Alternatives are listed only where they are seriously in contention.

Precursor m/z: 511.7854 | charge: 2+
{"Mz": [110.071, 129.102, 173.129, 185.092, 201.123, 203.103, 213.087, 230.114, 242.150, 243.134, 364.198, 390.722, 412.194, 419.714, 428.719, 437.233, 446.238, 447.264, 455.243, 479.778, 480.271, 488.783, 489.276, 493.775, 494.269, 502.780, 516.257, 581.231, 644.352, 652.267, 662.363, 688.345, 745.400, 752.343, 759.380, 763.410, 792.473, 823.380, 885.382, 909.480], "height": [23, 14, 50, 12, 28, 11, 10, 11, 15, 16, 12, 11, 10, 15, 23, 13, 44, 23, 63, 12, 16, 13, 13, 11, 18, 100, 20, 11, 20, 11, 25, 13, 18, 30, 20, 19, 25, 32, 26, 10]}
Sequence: ETFRKTQL
Certainty: near certain, 99%
Competing matches: none found
Mass error: +0.6 ppm | Backbone bonds with an ion: 5 of 7 | Source protein: TM2 domain-containing protein 1 (TM2D1, Q9BX74) | Measured neutral mass: 1021.556 Da
Fragment annotation: 203.103 a2 | 213.087 b2-H2O | 242.150 y2-H2O | 243.134 y2-NH3 | 437.233 b7-H2O++ | 446.238 b7++ | 447.264 y7++ | 502.780 precursor-H2O++ | 516.257 b4-H2O | 644.352 b5-H2O | 662.363 b5 | 745.400 b6-H2O | 763.410 b6 | 792.473 y6

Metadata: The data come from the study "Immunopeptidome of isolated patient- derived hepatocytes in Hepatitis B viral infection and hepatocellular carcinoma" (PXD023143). The origin of the sample is Homo sapiens. Sample conditions: extract: HLA-I bound peptides (immunoprecipitation). Data were acquired on peptides that had not been treated with a protease. Run on Orbitrap Fusion Lumos, fragmented with HCD.